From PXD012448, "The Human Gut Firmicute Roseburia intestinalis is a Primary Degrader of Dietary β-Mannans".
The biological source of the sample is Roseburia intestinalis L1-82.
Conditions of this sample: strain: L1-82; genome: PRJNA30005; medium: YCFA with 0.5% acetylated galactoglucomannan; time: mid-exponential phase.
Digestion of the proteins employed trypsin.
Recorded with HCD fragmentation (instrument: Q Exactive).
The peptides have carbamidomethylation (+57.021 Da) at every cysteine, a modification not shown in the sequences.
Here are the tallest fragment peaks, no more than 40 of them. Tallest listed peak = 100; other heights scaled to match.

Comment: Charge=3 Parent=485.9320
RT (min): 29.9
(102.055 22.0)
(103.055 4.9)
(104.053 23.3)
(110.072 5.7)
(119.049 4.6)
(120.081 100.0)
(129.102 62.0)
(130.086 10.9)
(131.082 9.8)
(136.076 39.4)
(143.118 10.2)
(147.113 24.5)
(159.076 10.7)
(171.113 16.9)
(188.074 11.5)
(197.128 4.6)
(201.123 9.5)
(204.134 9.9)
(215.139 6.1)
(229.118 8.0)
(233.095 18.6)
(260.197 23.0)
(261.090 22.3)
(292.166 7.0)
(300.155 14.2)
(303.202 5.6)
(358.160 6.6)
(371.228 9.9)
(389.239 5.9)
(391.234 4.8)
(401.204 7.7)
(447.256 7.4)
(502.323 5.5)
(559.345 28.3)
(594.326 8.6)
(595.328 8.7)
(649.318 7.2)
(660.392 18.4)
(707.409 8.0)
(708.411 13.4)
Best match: YKVEEFTGLEIK - very high, 99%
Mods: none
Molecular formula: C68H106N14O21
Cleavages seen: 9 of 11
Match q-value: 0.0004
Precursor neutral mass: 1454.774 Da
What each peak is:
m/z 102.06: imm(E)
m/z 120.08: imm(F)
m/z 129.10: y1-H2O
m/z 130.09: y1-NH3
m/z 131.08: internal TG-CO
m/z 136.08: imm(Y)
m/z 143.12: internal GL-CO
m/z 147.11: y1
m/z 159.08: internal TG
m/z 171.11: internal GL
m/z 201.12: internal VE-CO
m/z 229.12: internal VE
m/z 260.20: y2
m/z 292.17: b2
m/z 300.16: internal GLE
m/z 358.16: internal VEE
m/z 371.23: y3-H2O
m/z 389.24: y3
m/z 391.23: b3
m/z 401.20: internal TGLE
m/z 502.32: y4
m/z 559.35: y5
m/z 649.32: b5
m/z 660.39: y6